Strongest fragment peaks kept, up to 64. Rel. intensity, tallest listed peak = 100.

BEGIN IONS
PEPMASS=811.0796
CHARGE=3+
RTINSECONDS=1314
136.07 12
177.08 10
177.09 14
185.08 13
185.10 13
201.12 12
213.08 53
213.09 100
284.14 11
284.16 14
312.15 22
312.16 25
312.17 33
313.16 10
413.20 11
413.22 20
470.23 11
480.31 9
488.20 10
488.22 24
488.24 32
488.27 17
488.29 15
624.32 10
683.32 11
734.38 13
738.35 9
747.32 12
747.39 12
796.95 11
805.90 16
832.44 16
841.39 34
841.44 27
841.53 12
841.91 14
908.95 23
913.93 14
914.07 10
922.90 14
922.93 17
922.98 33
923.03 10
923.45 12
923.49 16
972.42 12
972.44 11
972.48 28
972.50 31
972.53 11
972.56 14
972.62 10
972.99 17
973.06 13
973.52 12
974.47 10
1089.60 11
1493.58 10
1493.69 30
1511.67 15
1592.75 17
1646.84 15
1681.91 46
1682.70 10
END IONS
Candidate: KTHIQDNHDGTYTVAYVPDVTG, high
Formula: C106H159N29O37
Calculated monoisotopic mass: 2430.1452 Da
Error: +29.5 ppm
Matched intensity: 41%
Bond coverage: 9 of 21
Measured neutral mass: 2430.217 Da
Cleavage: one end was not made by the enzyme
Annotated peaks: 177.09 -> y2 +TG, 488.24 -> y5 +PDV, 480.31 -> b4, 1089.60 -> b9, 624.32 -> b11^2+ +GT, 1511.67 -> b13 +YT, 805.90 -> b14^2+ +V, 1681.91 -> b15 +A, 841.39 -> b15^2+, 922.98 -> b16^2+ +Y, 972.50 -> b17^2+ +V, 470.23 -> y5-H2O, 213.09 -> b2-NH3, 1493.69 -> b13-H2O, 747.32 -> b13-H2O^2+, 1592.75 -> b14-H2O, 796.95 -> b14-H2O^2+, 832.44 -> b15-H2O^2+, 913.93 -> b16-H2O^2+, 136.07 -> Imm-Y

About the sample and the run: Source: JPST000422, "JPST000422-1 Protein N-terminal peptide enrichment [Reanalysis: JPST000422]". The sample: run type: fraction series; organism: Homo sapiens; strain: HEK293T; material: cells; extract: TrypN digest, SCX salt gradient fractionation; fraction: SCX fraction 36. Proteins were digested with trypsin. The mass spectrometer was Orbitrap Fusion Lumos. Fragments were measured at unit resolution, so match them within 0.5 m/z.